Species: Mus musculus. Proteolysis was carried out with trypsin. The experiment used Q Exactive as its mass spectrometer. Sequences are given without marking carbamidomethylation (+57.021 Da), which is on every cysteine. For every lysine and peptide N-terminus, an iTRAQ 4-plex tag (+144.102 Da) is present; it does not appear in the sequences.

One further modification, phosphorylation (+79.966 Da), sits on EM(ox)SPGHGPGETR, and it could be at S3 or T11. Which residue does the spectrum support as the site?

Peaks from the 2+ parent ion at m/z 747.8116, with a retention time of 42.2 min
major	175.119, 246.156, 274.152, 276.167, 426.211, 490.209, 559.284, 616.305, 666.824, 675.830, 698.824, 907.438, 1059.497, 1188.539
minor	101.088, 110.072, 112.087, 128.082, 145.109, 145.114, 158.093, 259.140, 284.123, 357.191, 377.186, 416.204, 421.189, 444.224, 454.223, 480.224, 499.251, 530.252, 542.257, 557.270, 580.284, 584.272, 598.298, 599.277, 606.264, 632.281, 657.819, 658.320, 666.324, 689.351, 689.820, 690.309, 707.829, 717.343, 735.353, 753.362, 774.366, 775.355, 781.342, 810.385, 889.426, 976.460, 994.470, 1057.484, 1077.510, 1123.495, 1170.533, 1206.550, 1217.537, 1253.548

S3 carries the modification: EM(ox)S(ph)PGHGPGETR. Take y2 at 276.167, y6 at 616.305 and y9 at 907.438: this evidence fits S3 and not T11.

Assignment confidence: 99%
Marked peaks: imm H 110.072, imm R-NH3 112.087, tag ion 145.109, y1-NH3 158.093, y1 175.119, a1 246.156, y2-NH3 259.140, b1 274.152, y2 276.167, int PGE 284.123, b2-CH4SO 357.191, y7^2 377.186, b2 421.189, y4-H2O 444.224, y9^2 454.223, b3-H3PO4 490.209, y5-NH3 542.257, y5 559.284, y6-H2O 598.298, y6-NH3 599.277, y6 616.305, p-H3PO4^2 698.824, y7-H2O 735.353, y7 753.362, b6-H3PO4 781.342, y8 810.385, y9-H2O 889.426, y9 907.438, y10-H3PO4 976.460, y11-H3PO4 1123.495